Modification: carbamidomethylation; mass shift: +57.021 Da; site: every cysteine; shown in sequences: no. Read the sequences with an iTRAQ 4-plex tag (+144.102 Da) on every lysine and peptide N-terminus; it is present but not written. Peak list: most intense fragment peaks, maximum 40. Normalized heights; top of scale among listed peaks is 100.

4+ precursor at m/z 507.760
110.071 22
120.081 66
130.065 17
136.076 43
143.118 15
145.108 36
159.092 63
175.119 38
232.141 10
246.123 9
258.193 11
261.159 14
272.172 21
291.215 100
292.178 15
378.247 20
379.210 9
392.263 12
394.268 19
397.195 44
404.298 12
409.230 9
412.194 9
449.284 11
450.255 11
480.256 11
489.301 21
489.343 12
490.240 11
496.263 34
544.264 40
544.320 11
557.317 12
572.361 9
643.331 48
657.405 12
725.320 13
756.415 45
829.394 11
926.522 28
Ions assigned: y1 +R = 175.119; y2 +P = 272.172; y3 +H = 409.230; y4 +S = 496.263; y5 +F = 643.331; y6 +L = 756.415; y8 +GI = 926.522; b2 +HD = 397.195; b3 +F = 544.264; b6 +LGD = 829.394; FL internal = 261.159; imm(H) = 110.071; imm(F) = 120.081; imm(W) = 159.092; tag ion = 145.108
Putative peptide: HDFLGDSWGILFSHPR (confidence 99%)
PTMs: only the fixed ones | Elemental formula: C92[13C]3H134N25[15N]O24 | Theoretical neutral mass: 2027.0135 Da | Protein match: Peroxiredoxin-6 (Prdx6, O08709) | Residues: 26-41 | Cleavage: one end was not made by the enzyme | Order not fixed by the main ion series: H1-D2, L4-D6, S7-W8, G9-I10

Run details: Species: Mus musculus. Experimental condition: material: sperm; itraq mix: Cmtm4 knockout and wild type. Protein digestion was performed with trypsin. The instrument in this experiment was Q Exactive.